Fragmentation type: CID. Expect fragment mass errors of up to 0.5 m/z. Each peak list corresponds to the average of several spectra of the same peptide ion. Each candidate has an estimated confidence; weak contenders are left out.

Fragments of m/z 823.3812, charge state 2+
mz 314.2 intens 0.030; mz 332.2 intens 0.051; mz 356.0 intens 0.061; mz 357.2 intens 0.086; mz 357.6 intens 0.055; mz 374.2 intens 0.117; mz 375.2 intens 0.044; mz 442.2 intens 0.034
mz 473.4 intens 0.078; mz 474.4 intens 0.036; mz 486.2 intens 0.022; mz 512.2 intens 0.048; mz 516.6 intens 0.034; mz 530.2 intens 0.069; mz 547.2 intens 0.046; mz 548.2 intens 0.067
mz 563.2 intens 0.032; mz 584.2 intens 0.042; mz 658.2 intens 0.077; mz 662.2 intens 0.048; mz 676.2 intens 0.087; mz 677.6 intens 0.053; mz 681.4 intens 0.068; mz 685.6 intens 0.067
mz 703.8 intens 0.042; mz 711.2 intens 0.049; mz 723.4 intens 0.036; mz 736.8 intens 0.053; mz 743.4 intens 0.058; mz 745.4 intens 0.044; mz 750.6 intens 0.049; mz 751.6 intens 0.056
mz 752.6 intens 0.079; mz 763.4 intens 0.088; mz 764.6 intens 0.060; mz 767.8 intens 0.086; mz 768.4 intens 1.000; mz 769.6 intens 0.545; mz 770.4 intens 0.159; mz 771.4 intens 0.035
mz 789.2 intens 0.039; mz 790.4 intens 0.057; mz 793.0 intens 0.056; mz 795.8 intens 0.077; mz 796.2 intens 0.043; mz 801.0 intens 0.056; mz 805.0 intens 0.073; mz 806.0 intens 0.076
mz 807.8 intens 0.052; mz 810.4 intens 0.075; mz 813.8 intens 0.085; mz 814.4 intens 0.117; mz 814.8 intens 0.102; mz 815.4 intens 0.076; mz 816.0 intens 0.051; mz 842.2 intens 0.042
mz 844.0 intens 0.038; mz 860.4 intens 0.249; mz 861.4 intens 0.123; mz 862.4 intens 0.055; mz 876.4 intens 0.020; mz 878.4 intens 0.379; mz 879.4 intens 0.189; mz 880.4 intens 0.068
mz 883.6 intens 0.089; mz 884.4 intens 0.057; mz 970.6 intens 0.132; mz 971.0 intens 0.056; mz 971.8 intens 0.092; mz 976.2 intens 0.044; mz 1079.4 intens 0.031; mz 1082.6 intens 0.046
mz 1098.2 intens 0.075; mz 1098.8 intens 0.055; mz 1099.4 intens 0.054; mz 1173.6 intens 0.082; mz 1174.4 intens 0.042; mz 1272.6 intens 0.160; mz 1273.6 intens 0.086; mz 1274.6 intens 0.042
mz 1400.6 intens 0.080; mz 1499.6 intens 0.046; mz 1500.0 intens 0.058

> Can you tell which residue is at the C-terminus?
K, lysine.

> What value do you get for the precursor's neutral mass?
1644.748 Da = 2 × (m/z − 1.00728).

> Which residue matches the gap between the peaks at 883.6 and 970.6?
They sit 87.0 apart, and that matches serine (S) (residue mass 87.0).

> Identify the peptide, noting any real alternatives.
{"DTDSEQSDPPTVQVK": "99%"}

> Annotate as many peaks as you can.
314.2: b3-H2O+, 332.2: b3+, 357.2: y3-NH3+, 374.2: y3+, 473.4: y4+, 530.2: b5-H2O+, 548.2: b5+, 676.2: b6+, 745.4: b7-H2O+, 750.6: y7-H2O+, 751.6: y7-NH3+, 763.4: b7+, 768.4: y7+, 769.6: y7+ M+1, 814.4: precursor-H2O++, 860.4: b8-H2O+, 878.4: b8+, 879.4: b8+ M+1, 883.6: y8+, 884.4: y8+ M+1, 970.6: y9+, 1098.8: y10+, 1173.6: b11+, 1174.4: b11+ M+1, 1272.6: b12+, 1273.6: b12+ M+1, 1400.6: b13+, 1499.6: b14+

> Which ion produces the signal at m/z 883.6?
The peak at m/z 883.6 is y8+: the last 8 residues (DPPTVQVK), charge 1+.